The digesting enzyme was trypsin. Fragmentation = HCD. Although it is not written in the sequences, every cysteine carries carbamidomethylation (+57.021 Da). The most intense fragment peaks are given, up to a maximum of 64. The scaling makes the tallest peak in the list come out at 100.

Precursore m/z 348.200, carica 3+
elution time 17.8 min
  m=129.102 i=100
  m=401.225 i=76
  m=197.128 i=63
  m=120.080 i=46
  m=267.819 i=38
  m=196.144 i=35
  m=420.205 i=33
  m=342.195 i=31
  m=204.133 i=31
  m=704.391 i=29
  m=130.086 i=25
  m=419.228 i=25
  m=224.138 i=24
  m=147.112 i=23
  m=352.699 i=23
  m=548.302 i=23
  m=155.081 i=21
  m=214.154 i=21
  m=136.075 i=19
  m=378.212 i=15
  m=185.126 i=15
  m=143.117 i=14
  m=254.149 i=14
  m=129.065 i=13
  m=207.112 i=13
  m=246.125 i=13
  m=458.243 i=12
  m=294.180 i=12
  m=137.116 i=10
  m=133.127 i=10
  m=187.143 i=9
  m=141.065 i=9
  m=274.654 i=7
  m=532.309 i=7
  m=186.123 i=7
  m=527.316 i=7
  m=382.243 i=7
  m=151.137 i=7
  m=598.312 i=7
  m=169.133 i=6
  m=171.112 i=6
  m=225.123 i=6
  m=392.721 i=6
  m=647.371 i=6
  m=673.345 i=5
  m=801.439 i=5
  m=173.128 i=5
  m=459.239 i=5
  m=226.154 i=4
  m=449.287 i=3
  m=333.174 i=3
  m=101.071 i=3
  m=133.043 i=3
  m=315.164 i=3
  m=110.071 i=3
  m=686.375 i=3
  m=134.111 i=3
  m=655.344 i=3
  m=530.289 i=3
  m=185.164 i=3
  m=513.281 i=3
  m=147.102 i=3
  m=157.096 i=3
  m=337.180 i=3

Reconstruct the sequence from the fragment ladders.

Since the precursor at m/z 348.200 has charge 3+, its neutral mass is 1041.578 Da.

Reading from the C-terminal end, the y series starts at water plus a proton (19.018):
y1 147.112: +128.094 = K
y2 204.133: +57.021 = G
y3 333.174: +129.041 = E
y4 420.205: +87.031 = S
y5 548.302: +128.097 = K
y6 647.371: +99.069 = V
y7 704.391: +57.020 = G
y8 801.439: +97.048 = P
Delta (MH+ - last y): 241.15 = a gap, perhaps L/I + Q

These singly charged ions give only part of the sequence: <241.15>PGVKSEGK.

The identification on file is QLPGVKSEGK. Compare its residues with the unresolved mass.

241.15 Da is QL, whose residues add up to 241.143.
Whole peptide: calculated 1041.582 Da, measured 1041.578.

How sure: very strong, 99%
Labelled peaks: 147.112 (y1), 204.133 (y2), 333.174 (y3), 420.205 (y4), 548.302 (y5), 274.654 (y5 2+), 647.371 (y6), 704.391 (y7), 352.699 (y7 2+), 801.439 (y8), 401.225 (y8 2+), 267.819 (y8 3+), 129.102 (y1-H2O), 130.086 (y1-NH3), 186.123 (y2-H2O), 315.164 (y3-H2O), 530.289 (y5-H2O), 686.375 (y7-H2O), 224.138 (b2-H2O), 225.123 (b2-NH3), 378.212 (b4-H2O), 101.071 (a1), 214.154 (a2), 342.195 (precursor-H2O 3+), 155.081 (internal PG), 157.096 (internal GV), 254.149 (internal PGV), 382.243 (internal PGVK), 598.312 (internal PGVKSE)